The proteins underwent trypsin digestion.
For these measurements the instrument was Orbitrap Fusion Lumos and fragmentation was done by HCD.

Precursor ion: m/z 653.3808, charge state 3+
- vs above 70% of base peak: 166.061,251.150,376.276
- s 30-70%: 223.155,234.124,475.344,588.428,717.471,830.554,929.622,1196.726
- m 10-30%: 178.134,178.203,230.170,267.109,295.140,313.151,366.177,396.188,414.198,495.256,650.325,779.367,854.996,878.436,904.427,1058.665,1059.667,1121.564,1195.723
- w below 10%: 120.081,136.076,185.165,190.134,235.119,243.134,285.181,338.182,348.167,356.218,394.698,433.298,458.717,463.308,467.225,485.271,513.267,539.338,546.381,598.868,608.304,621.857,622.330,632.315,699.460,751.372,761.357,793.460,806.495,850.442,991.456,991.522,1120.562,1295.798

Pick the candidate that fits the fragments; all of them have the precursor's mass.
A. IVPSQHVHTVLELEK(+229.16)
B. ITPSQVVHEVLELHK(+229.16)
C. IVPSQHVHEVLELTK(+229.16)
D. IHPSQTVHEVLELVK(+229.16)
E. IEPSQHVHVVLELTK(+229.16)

Pick D, IHPSQTVHEVLELVK(+229.16). Matched b and y ions: 1 for A, 2 for B, 1 for C, 9 for D and 2 for E.

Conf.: 0.99
Interpreted peaks: y1 376.276 | y2 475.344 | y3 588.428 | y4 717.471 | y5 830.554 | y6 929.622 | y7 1058.665 | y8 1195.723 | b2 251.150 | y4-H2O 699.460 | a2 223.155 | HP internal 235.119 | LE internal 243.134 | HE internal 267.109 | PSQ-H2O internal 295.140 | PSQ internal 313.151 | TVH internal 338.182 | VHE-H2O internal 348.167 | LEL internal 356.218 | VHE internal 366.177 | PSQT internal 414.198 | TVHE internal 467.225 | PSQTV internal 513.267 | PSQTVH internal 650.325 | cleaved tag 230.170 | y7 M+1 1059.667 | y8 M+1 1196.726